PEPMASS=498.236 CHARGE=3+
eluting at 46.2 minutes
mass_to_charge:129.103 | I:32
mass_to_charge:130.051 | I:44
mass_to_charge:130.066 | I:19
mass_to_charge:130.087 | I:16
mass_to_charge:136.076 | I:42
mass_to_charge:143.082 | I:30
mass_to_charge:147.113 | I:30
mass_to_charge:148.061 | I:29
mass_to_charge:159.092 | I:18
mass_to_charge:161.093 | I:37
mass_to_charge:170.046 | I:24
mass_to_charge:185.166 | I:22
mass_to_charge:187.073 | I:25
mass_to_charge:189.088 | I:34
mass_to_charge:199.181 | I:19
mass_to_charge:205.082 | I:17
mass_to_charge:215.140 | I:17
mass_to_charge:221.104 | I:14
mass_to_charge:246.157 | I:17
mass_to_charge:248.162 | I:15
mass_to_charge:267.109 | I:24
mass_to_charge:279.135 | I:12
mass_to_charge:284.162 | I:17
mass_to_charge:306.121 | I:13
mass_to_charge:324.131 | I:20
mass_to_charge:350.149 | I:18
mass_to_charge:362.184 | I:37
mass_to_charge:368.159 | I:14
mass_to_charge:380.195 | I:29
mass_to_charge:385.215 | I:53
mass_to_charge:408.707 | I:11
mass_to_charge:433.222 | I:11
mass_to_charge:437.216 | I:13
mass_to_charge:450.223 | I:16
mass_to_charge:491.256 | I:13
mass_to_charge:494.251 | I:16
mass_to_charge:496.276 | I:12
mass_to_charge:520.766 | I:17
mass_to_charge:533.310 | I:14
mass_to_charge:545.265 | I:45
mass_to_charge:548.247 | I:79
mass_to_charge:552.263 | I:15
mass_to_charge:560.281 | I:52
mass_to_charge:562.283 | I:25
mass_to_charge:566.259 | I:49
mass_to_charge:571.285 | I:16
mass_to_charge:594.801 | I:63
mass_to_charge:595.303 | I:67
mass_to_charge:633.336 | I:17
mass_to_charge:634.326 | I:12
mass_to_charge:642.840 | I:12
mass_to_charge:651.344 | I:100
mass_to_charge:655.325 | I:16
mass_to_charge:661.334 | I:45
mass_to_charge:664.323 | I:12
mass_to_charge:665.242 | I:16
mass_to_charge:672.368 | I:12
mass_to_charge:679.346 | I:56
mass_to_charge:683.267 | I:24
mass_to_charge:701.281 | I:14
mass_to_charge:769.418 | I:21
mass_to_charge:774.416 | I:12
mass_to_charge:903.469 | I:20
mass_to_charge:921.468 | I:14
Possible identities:
* EIHADLLEHTEGE | very strong
Elemental formula: C63H97N17O25 | Calculated monoisotopic mass: 1491.6842 Da | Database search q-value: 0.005 | Precursor neutral mass: 1491.686 Da
Annotation:
- y1, 148.061
- y2, 205.082
- y6, 701.281
- b3, 380.195
- b5, 566.259
- b6, 679.346
- b8, 921.468
- y1-18, 130.051
- y2-18, 187.073
- y6-18, 683.267
- b3-18, 362.184
- b4-18, 433.222
- b5-18, 548.247
- b6-18, 661.334
- b7-18, 774.416
- b8-18, 903.469
- b9-18^2+, 520.766
- b10-18^2+, 571.285
- b12-18^2+, 664.323
- a2, 215.140
- a6, 651.344
- HAD internal, 324.131
- EHT-18 internal, 350.149
- EHT internal, 368.159
- IHAD internal, 437.216

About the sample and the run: Proteins were digested with trypsin. Fragmentation: HCD; instrument: Q Exactive.